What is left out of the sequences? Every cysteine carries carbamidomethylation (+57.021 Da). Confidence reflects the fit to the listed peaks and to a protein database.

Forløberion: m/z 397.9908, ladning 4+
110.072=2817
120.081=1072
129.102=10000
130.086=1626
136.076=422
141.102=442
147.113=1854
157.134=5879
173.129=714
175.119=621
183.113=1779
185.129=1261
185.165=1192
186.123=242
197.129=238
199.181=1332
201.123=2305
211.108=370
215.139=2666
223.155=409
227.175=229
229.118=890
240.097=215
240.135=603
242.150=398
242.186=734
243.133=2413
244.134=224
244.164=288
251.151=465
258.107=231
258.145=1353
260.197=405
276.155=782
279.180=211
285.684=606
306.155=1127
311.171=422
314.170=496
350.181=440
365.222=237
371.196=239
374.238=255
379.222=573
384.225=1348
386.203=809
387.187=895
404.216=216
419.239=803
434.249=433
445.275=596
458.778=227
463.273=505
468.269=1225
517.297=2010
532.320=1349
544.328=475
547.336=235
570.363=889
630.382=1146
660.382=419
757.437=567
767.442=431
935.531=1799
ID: ALEVIKPAHILQEK (prob. 0.99)
Formula: C73H125N19O20 | Precursor mass error: -0.5 ppm | Protein: Eukaryotic translation initiation factor 3 subunit A (EIF3A, Q14152) | Location: 533-546
Annotation: Imm-H 110.072, y1-H2O+ 129.102, y1-NH3+ 130.086, y1+ 147.113, a2+ 157.134, b2+ 185.129, int. IL-CO 199.181, int. EV-CO 201.123, int. EV-H2O 211.108, int. LE-CO 215.139, int. HI-CO 223.155, int. IL 227.175, int. EV 229.118, int. QE-H2O 240.097, int. LQ 242.150, int. IK 242.186, int. LE 243.133, int. HI 251.151, int. QE 258.107, y2-H2O+ 258.145, y2+ 276.155, int. PAH 306.155, b3+ 314.170, int. LQE 371.196, y6++ 384.225, y3-H2O+ 386.203, y3-NH3+ 387.187, y3+ 404.216, int. PAHI 419.239, int. KPAH 434.249, y8++ 468.269, y4+ 517.297, y9++ 532.320, y5+ 630.382, int. PAHILQ 660.382, y6+ 767.442, y8+ 935.531

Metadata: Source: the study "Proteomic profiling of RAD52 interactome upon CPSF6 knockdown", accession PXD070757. The sample was taken from Homo sapiens. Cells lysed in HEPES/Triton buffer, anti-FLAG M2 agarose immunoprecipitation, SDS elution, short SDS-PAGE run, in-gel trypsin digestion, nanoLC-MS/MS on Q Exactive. Recorded for this sample: strain: HEK293T; material: cells; treatment: RAD52-FLAG bait; extract: anti-FLAG immunoprecipitation. enzyme=trypsin. Mass spectrometer Q Exactive, fragmentation HCD.